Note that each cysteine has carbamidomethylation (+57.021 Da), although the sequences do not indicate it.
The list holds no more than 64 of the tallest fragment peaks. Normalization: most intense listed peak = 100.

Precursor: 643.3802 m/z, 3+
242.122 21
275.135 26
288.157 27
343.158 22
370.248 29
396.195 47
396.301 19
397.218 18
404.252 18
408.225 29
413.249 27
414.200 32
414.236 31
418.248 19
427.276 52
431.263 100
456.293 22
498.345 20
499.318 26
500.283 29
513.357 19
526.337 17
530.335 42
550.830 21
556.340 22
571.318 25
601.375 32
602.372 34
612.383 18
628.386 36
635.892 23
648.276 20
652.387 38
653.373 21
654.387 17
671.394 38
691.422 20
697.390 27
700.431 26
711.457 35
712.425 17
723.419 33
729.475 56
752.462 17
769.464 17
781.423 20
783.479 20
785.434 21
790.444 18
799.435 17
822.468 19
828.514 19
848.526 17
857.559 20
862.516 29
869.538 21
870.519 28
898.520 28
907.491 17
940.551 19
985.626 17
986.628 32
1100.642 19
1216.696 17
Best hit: SSLLEKGLDGAKKAVGGLGK (highly likely)
Molecular formula: C84H150N24O27; Calculated monoisotopic mass: 1927.1102 Da; Protein match: Dermcidin (DCD, P81605); Measured neutral mass: 1927.119 Da
Assigned peaks: y5 (431.263) | y8 (729.475) | y6 (530.335) | y7 (601.375) | y5-NH3 (414.236) | b7-H2O (697.390) | b3 (288.157) | y14(2+) (635.892) | y10-NH3(2+) (456.293) | y12(2+) (550.830) | y9 (857.559) | y15-NH3(2+) (691.422) | y12 (1100.642) | y11 (985.626) | y8-NH3 (712.425)

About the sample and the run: Sample: Homo sapiens. Experimental condition: material: recombinant Sirt1; treatment: DSBU cross-linking; extract: AspN and trypsin digest. Enzyme: trypsin.